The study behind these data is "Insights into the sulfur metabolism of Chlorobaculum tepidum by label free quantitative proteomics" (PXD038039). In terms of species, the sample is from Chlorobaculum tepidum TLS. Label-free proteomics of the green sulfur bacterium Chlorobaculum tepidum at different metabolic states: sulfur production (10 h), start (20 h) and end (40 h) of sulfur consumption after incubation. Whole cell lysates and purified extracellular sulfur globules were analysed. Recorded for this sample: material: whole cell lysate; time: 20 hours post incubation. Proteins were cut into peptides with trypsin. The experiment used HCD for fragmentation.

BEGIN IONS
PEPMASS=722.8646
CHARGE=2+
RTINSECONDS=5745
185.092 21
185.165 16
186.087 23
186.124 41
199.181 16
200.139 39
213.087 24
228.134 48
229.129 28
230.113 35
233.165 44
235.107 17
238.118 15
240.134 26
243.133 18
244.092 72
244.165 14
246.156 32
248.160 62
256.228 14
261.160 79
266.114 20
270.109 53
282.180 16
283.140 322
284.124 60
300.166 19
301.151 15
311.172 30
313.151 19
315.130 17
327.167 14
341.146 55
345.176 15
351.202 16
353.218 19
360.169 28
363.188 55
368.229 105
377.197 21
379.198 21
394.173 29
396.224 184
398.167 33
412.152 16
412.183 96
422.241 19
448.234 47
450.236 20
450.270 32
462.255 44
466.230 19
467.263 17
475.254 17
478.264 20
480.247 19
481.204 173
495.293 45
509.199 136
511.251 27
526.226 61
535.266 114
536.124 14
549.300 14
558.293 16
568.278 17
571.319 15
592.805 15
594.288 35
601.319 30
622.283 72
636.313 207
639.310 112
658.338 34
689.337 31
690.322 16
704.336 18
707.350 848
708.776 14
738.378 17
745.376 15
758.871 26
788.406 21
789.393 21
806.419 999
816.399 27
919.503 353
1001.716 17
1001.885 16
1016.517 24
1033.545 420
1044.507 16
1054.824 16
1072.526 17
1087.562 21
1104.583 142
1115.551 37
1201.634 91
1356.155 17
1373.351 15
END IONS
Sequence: AGDPANLVATSAMAR 0.99
Molecular formula: C59H101N19O21S | Theoretical neutral mass: 1443.7140 Da | Mass error: +0.4 ppm
Peak identities: 185.09 -> int. DP-CO, 186.09 -> int. AN, 200.14 -> int. NL-CO, 213.09 -> int. DP, 228.13 -> int. NL, 229.13 -> y2-NH3+, 244.09 -> b3+, 246.16 -> y2+, 270.11 -> int. GDP, 283.14 -> int. PAN, 284.12 -> int. DPA, 313.15 -> a4+, 341.15 -> b4+, 345.18 -> y7-H2O++, 360.17 -> y3-NH3+, 377.20 -> y3+, 394.17 -> b5-H2O+, 396.22 -> int. PANL, 398.17 -> int. DPAN, 412.18 -> b5+, 448.23 -> y4+, 495.29 -> int. PANLV, 509.20 -> b6-NH3+, 526.23 -> b6+, 535.27 -> y5+, 592.81 -> y12-NH3++, 601.32 -> y12++, 622.28 -> b7-NH3+, 636.31 -> y6+, 639.31 -> b7+, 689.34 -> y7-H2O+, 690.32 -> y7-NH3+, 707.35 -> y7+, 738.38 -> b8+, 788.41 -> y8-H2O+, 789.39 -> y8-NH3+, 806.42 -> y8+, 919.50 -> y9+, 1016.52 -> y10-NH3+, 1033.55 -> y10+, 1087.56 -> y11-NH3+, 1104.58 -> y11+, 1201.63 -> y12+